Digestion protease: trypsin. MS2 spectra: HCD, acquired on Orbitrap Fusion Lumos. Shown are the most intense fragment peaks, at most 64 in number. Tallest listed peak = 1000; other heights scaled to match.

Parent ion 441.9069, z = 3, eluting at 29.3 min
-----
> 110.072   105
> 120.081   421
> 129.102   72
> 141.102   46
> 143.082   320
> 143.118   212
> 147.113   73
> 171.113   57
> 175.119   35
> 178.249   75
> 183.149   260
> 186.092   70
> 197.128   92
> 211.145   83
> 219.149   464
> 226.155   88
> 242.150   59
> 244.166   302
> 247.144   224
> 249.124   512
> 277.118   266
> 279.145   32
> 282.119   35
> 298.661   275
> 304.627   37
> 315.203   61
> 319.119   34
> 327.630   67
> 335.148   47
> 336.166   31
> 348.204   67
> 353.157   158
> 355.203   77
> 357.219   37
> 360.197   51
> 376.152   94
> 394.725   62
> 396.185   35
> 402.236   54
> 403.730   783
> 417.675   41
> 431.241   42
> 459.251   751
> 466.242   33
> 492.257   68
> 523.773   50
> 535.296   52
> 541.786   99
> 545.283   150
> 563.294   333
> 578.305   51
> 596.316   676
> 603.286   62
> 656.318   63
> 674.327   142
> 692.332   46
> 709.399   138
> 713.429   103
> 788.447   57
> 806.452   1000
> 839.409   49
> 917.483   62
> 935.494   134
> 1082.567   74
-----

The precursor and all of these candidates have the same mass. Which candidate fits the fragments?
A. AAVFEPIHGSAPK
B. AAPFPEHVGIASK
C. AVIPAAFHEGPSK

Select A (AAVFEPIHGSAPK). Matched b and y ions stand at 15 for A, 2 for B and 2 for C.

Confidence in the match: 99%
Identified fragments: 110.072 is immonium H, 120.081 is immonium F, 129.102 is y1-H2O, 143.082 is b2, 143.118 is int(AV-CO), 147.113 is y1, 171.113 is int(AV), 183.149 is int(PI-CO), 211.145 is int(PI), 219.149 is int(VF-CO), 226.155 is y2-H2O, 242.150 is b3, 244.166 is y2, 247.144 is int(VF), 249.124 is int(FE-CO), 277.118 is int(FE), 282.119 is int(HGS), 298.661 is y6^2+, 315.203 is y3, 348.204 is int(PIH), 353.157 is int(HGSA), 355.203 is y7^2+, 394.725 is y8-H2O^2+, 402.236 is y4, 403.730 is y8^2+, 492.257 is int(PIHGS), 541.786 is y10^2+, 563.294 is int(PIHGSA), 578.305 is y6-H2O, 596.316 is y6, 709.399 is y7, 788.447 is y8-H2O, 806.452 is y8, 917.483 is y9-H2O, 935.494 is y9, 1082.567 is y10